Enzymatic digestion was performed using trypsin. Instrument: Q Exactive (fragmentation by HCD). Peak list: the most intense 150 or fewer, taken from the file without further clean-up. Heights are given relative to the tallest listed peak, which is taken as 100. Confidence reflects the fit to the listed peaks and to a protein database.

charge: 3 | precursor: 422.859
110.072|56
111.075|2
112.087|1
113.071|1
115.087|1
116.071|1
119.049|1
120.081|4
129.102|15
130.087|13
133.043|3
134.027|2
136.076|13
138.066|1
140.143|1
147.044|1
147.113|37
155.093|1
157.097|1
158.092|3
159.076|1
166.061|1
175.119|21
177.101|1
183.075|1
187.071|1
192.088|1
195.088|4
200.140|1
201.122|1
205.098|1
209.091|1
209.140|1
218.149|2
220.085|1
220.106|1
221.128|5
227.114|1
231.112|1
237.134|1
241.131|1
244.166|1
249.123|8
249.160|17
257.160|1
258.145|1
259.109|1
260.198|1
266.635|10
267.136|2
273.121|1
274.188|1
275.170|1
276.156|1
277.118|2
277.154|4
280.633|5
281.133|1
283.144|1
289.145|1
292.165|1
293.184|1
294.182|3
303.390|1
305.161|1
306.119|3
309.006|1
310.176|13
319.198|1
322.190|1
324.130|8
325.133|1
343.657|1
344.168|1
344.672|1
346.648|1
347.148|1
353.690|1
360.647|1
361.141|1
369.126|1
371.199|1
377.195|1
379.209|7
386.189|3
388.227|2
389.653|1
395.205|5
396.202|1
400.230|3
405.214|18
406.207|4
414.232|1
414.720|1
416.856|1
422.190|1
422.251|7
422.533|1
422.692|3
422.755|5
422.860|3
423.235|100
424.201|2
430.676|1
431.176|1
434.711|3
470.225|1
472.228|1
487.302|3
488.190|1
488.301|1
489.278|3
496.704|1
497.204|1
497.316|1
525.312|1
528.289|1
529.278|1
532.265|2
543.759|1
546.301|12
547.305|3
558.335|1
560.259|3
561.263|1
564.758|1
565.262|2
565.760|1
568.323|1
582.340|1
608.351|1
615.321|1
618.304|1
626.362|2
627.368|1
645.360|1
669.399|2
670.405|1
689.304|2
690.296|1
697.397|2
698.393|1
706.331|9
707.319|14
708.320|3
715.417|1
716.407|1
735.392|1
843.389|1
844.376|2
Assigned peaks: y1 +R at 175.119, y2 +V at 274.188, y3 +N at 388.227, y4 +T at 489.278, y5 +G at 546.301, y6 +C[+57.0215] at 706.331, y7 +H at 843.389, b2 +HG at 195.088, b3 +E at 324.130, b5 +VH at 560.259, b5++ at 280.633, b6++ +C[+57.0215] at 360.647, b9++ +GTN at 496.704, y1-NH3 at 158.092, y2-NH3 at 257.160, y5-H2O at 528.289, y5-NH3 at 529.278, y6-NH3 at 689.304, b3-H2O at 306.119, b8-H2O++ at 430.676, b9-NH3++ at 488.190, a5 at 532.265, parent-NH3+++ at 416.856, parent+++ at 422.533, internal-GTN at 273.121, immonium H at 110.072, immonium R-NH3 at 112.087, immonium C(cam) at 133.043, immonium H 13C at 111.075, b5++ 13C at 281.133, b3 13C at 325.133, b8-H2O++ 13C at 431.176, b9++ 13C at 497.204, y5 13C at 547.305, b5 13C at 561.263
Top candidate: HGEVHC[+57.0215]GTNVR at M+1 (likely, 65%) / anything else (unlikely, 35%)
Observed mass: 1265.555 Da (M+1 peak)